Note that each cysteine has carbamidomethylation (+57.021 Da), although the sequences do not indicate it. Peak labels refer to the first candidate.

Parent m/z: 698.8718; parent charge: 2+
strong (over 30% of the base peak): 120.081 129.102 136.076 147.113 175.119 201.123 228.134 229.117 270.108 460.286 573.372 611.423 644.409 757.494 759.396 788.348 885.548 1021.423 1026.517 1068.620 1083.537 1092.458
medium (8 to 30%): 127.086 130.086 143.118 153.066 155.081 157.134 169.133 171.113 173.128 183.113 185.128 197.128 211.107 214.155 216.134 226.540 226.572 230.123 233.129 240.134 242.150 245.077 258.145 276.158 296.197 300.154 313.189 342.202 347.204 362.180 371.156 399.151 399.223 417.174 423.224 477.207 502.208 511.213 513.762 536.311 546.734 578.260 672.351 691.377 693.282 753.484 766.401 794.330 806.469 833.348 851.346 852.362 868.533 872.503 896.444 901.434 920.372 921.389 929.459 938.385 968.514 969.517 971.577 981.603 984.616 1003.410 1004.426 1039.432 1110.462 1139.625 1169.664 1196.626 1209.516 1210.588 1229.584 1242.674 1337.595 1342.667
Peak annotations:
- y1, 147.113
- y2, 276.158
- y3, 423.224
- y4, 536.311
- y6, 766.401
- y7, 929.459
- y8, 1026.517
- y8++, 513.762
- y9, 1083.537
- y10, 1196.626
- b2, 201.123
- y1-H2O, 129.102
- y1-NH3, 130.086
- y2-H2O, 258.145
- b2-H2O, 183.113
- b3-H2O, 296.197
- a2, 173.128
- F immonium, 120.081
- Y immonium, 136.076
Call: LSIGPYTELFEK 99%
Elemental formula: C66H101N13O20
Theoretical neutral mass: 1395.7286 Da
Mass error: +0.3 ppm
Share of listed intensity explained: 27%
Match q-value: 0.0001
From protein: PLP-dependent enzyme possibly involved in cell wall biogenesis (Ferpe_0240, H9UA46)
Taxon: Fervidobacterium pennivorans
Stretches of unproven order: L1-S2, T7-E8
Further peaks fit a co-eluting peptide: KLGIEVIIDFAHSPDALEK, charge 3, m/z 699.05; its peaks: b7 753.484, y7 759.396, y8 896.444, b9 981.603, y11 1229.584, y12 1342.667

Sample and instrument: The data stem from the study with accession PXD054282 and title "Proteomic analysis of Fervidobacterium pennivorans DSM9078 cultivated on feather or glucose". Sample species: Fervidobacterium pennivorans DSM 9078. Conditions of this sample: strain: DSM 9078; genome: CP003260. Proteins were cut into peptides with trypsin. Acquired on Orbitrap Exploris 480.